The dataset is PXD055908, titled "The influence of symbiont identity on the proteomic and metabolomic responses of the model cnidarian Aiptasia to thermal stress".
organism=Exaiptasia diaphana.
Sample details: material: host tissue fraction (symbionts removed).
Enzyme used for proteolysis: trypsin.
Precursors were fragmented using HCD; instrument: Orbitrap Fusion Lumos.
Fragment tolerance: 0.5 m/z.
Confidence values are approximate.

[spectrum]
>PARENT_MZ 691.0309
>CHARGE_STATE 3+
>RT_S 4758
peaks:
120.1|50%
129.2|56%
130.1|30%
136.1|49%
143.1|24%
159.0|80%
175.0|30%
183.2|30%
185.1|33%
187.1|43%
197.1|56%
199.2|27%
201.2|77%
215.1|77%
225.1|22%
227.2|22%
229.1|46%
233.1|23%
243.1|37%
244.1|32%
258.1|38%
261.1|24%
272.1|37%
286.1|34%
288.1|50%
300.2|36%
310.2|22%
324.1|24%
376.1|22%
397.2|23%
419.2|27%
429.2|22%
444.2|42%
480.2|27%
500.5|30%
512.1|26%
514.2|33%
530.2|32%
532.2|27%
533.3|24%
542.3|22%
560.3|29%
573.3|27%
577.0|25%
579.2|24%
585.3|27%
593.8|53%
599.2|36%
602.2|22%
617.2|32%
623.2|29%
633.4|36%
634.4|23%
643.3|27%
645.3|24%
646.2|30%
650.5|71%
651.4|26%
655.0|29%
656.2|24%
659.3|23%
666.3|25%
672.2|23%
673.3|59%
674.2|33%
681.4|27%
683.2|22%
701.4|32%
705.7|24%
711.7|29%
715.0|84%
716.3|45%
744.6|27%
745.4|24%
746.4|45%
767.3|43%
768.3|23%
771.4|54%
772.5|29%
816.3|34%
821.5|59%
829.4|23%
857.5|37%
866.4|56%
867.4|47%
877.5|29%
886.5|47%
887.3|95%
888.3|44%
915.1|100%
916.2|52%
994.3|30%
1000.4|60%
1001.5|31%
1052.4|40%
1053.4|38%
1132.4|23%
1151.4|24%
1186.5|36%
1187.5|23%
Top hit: (cam)-EIDDLELWIADKEVVAR - outside chance; alternatively EID(cam)DLELWIADKEVVAR - outside chance; alternatively EIDD(cam)LELWIADKEVVAR - outside chance; alternatively E(cam)IDDLELWIADKEVVAR - outside chance
Observed mass: 2070.071 Da
Identified fragments for the leading candidate:
y8	887.3
y12++	715.0
immonium W	159.0
y11++	650.5
y9	1000.4
y13++	771.4
y10++	593.8
y15++	886.5
y8 13C	888.3
b1	187.1
y4 or y8++	444.2
a2	272.1
b2	300.2
y7	816.3
b4	530.2
y6	701.4
y9 13C	1001.5
y1	175.0
b5	643.3
y5	573.3
b4-H2O	512.1
b3-H2O	397.2
y14++	829.4